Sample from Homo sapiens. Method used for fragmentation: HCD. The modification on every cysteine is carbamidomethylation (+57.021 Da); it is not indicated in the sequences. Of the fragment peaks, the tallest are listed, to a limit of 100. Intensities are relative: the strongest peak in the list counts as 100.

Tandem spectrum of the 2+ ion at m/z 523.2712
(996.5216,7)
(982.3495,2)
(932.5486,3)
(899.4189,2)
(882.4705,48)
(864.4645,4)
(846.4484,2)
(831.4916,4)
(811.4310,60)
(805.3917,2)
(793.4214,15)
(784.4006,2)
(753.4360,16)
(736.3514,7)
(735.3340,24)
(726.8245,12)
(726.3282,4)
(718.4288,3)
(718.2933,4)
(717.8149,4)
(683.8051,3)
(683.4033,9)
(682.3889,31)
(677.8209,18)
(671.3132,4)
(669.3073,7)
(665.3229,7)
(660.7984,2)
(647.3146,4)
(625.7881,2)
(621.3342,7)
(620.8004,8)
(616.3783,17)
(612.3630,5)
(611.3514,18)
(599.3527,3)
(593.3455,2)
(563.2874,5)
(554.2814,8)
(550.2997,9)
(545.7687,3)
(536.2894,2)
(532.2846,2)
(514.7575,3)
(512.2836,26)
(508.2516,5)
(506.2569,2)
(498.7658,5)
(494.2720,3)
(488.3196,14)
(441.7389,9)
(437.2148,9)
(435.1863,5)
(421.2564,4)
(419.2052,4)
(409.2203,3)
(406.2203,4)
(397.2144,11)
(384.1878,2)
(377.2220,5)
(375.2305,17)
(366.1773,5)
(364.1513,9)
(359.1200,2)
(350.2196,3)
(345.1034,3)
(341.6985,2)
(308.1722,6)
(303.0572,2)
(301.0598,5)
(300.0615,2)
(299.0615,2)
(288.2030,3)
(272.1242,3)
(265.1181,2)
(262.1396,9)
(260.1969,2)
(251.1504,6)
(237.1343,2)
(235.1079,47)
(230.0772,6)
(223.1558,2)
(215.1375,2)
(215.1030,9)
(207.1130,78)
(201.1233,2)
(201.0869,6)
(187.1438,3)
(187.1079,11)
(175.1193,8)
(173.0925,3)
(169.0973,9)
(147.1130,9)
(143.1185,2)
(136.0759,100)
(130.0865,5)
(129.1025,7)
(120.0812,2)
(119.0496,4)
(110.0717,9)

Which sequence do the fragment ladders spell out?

Precursor at m/z 523.2712 and 2+, hence neutral mass 1044.528 Da.

y ions, from the C-terminus, starting at water plus a proton (19.018):
y1 147.1130: +128.0952 = K
y2 262.1396: +115.0266 = D
y4 512.2836: +250.1440 = perhaps H + L/I (order unknown)
y5 611.3514: +99.0678 = V
y6 682.3889: +71.0375 = A
y7 811.4310: +129.0421 = E
y8 882.4705: +71.0395 = A
The last y ion falls 163.06 short of MH+, which corresponds to Y

The b series goes from the N-terminus, and its starting value is a proton (1.007):
b2 235.1079: +234.1006 = perhaps A + Y, or F + S, or H + P (order unknown)
b3 364.1513: +129.0434 = E
b4 435.1863: +71.0350 = A
b6 671.3132: +236.1269 = perhaps H + V (order unknown)
b7 784.4006: +113.0874 = L/I
b8 899.4189: +115.0183 = D
From the last b ion up to MH+ less water: 128.11 = K

Across the two ladders, b 671.3132 to the complement of y 512.2836: 137.05 = H

The spectrum matches YAEAVHLDK, whose calculated mass is 1044.524 Da. The steps do not tell L from I, so the letters chosen there are not shown by the ladders.

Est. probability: 99%
Explained peaks: 110.0717 = H immonium | 129.1025 = y1-H2O | 130.0865 = y1-NH3 | 136.0759 = Y immonium | 147.1130 = y1 | 173.0925 = internal AE-CO | 201.0869 = internal AE | 207.1130 = a2 | 223.1558 = internal HL-CO | 235.1079 = b2 | 237.1343 = internal VH | 251.1504 = internal HL | 262.1396 = y2 | 272.1242 = internal AEA | 308.1722 = internal AVH | 341.6985 = y6^2+ | 350.2196 = internal VHL | 364.1513 = b3 | 366.1773 = internal HLD | 397.2144 = y7-H2O^2+ | 406.2203 = y7^2+ | 421.2564 = internal AVHL | 435.1863 = b4 | 437.2148 = internal EAVH | 441.7389 = y8^2+ | 494.2720 = y4-H2O | 512.2836 = y4 | 514.7575 = p-NH3^2+ | 593.3455 = y5-H2O | 611.3514 = y5 | 671.3132 = b6 | 682.3889 = y6 | 784.4006 = b7 | 793.4214 = y7-H2O | 811.4310 = y7 | 864.4645 = y8-H2O | 882.4705 = y8 | 899.4189 = b8